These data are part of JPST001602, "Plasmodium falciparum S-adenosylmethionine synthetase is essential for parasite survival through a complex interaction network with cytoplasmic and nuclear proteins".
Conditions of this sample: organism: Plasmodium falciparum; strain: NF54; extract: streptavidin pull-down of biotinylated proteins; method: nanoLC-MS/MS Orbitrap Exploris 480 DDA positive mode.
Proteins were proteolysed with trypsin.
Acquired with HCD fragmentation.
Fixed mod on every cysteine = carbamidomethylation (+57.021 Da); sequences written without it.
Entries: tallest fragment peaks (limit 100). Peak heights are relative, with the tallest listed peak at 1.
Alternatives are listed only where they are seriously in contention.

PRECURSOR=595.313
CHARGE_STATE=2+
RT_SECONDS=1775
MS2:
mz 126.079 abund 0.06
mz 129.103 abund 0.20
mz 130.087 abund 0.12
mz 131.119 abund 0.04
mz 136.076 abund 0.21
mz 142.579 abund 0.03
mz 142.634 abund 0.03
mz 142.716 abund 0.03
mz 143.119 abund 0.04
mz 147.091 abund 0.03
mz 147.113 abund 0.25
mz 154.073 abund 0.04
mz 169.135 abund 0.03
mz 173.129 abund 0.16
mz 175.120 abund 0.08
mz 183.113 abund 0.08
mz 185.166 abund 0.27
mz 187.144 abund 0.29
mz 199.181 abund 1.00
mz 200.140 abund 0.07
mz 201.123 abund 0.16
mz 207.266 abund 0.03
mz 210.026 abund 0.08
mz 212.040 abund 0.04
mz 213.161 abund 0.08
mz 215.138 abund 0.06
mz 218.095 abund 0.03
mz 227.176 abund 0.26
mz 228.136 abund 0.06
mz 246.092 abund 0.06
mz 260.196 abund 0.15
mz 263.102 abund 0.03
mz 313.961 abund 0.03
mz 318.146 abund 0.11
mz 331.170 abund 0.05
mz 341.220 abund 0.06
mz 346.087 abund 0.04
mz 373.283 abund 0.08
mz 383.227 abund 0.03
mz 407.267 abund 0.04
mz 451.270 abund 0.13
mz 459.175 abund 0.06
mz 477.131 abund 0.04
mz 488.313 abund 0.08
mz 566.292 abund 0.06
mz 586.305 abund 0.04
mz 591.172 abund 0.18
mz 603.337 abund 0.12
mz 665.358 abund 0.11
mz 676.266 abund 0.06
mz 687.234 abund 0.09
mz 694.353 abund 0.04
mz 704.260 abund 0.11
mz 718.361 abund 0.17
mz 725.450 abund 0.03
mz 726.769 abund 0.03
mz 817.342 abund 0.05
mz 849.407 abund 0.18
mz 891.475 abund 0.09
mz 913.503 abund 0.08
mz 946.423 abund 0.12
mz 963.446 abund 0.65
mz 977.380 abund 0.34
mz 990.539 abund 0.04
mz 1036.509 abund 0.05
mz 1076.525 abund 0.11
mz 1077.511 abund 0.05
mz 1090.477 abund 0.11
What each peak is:
- 147.11: y1 +K
- 260.20: y2 +I
- 373.28: y3 +I
- 488.31: y4 +D
- 603.34: y5 +D
- 718.36: y6 +D
- 849.41: y7 +M
- 963.45: y8 +N
- 1076.53: y9 +I
- 227.18: b2 +II
- 341.22: b3 +N
- 817.34: b7
- 129.10: y1-18
- 130.09: y1-17
- 946.42: y8-17
- 199.18: a2
- 586.31: p-18^2
- 200.14: int. IN-28
- 218.10: int. NM-28
- 228.14: int. IN
- 246.09: int. NM
- 346.09: int. DDD
- 459.18: int. DDDI
- 477.13: int. MDDD
Top candidate: IINMDDDIIK
Confidence in the match: 99%
Modifications: none
Chemical formula: C51H88N12O18S
Intensity explained: 52%
Bond coverage: 9 of 9
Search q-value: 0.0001
Precursor neutral mass: 1188.611 Da
Order not fixed by the main ion series: none